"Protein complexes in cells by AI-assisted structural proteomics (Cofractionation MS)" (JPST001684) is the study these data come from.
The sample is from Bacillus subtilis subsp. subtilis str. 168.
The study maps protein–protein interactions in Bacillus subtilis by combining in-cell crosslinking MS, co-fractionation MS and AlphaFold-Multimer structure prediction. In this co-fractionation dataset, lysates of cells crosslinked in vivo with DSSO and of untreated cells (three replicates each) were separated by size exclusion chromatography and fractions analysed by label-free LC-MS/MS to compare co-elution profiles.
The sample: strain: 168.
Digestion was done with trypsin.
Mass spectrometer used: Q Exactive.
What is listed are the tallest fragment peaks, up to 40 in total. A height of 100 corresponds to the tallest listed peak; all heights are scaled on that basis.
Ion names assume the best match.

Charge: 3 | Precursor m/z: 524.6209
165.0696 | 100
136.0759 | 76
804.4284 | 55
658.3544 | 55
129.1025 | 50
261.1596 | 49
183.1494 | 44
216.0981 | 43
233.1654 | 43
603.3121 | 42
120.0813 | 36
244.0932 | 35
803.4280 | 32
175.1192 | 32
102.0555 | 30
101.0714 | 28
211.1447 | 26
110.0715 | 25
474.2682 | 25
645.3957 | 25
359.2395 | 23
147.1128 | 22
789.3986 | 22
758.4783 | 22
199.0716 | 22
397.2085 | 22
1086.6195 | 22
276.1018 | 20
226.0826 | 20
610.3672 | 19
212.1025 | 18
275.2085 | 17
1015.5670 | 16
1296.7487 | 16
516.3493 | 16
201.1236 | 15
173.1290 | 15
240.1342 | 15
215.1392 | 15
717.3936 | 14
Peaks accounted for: 147.1128 y1+ +K, 275.2085 y2+ +K, 516.3493 y4+ +LQ, 645.3957 y5+ +E, 758.4783 y6+ +I, 1015.5670 y9+ +DAA, 1086.6195 y10+ +A, 1296.7487 y12+ +PL, 276.1018 b2+ +M[Oxidation]Q, 129.1025 y1-H2O+, 212.1025 b2-CH4SO+, 101.0714 Q immonium, 102.0555 E immonium
Proposed peptides:
  M[Oxidation]QPLADAAIELQKK 0.90
PTMs: oxidation on M1 | Theoretical neutral mass: 1570.8389 Da | Backbone bonds with an ion: 8 of 13 | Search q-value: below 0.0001 | Neutral mass: 1570.841 Da | Order not shown by the fragments: M1-Q2, P3-L4, D6-A8, L11-Q12